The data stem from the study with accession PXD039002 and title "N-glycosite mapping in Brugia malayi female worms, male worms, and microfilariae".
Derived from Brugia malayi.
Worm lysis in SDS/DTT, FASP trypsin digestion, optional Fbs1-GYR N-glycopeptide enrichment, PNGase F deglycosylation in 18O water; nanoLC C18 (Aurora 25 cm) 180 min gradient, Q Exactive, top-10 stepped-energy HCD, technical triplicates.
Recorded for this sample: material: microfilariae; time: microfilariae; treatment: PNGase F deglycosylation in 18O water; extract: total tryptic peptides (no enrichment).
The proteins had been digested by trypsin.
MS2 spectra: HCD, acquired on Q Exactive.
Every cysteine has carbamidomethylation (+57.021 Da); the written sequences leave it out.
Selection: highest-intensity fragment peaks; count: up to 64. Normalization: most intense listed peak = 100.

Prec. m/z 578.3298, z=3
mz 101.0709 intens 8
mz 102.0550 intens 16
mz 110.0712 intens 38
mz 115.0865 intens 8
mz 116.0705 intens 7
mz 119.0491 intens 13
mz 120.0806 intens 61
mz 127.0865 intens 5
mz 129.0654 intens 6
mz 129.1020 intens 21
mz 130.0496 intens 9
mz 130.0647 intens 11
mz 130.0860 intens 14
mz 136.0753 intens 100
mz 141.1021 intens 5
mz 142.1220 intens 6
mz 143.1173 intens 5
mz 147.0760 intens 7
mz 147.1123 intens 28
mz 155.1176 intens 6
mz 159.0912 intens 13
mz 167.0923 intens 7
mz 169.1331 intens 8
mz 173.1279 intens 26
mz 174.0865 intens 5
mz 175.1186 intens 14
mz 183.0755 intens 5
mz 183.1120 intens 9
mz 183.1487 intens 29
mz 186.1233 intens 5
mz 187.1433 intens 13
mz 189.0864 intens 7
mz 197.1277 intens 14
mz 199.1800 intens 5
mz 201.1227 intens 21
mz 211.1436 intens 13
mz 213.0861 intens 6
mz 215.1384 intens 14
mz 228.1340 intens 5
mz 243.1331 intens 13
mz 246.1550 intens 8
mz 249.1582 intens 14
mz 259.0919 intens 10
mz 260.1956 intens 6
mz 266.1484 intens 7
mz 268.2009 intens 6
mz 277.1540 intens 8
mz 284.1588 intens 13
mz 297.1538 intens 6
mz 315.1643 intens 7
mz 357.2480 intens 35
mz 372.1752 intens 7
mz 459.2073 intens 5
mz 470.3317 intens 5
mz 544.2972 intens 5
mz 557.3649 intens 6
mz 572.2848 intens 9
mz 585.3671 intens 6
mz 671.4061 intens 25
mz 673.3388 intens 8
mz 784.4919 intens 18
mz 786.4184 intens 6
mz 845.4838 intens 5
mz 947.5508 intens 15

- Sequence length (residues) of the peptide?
  Number of residues: 15.

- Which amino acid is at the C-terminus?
  Lysine [K].

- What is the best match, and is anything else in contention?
  ITSLEEIYLNSLPIK (99%)

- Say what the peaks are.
  147.1123: y1; 260.1956: y2; 357.2480: y3; 470.3317: y4; 557.3649: y5; 671.4061: y6; 784.4919: y7; 947.5508: y8; 215.1384: b2; 544.2972: b5; 673.3388: b6; 786.4184: b7; 129.1020: y1-H2O; 130.0860: y1-NH3; 197.1277: b2-H2O; 284.1588: b3-H2O; 187.1433: a2; 297.1538: internal-LNS-H2O; 315.1643: internal-LNS; 372.1752: internal-LEE; 459.2073: internal-SLEE; 102.0550: imm. E; 136.0753: imm. Y

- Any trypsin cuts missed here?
  Zero missed sites.

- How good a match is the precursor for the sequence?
  The error is +1.0 ppm, given a calculated m/z of 578.3292.

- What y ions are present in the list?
  y1, y2, y3, y4, y5, y6, y7 and y8.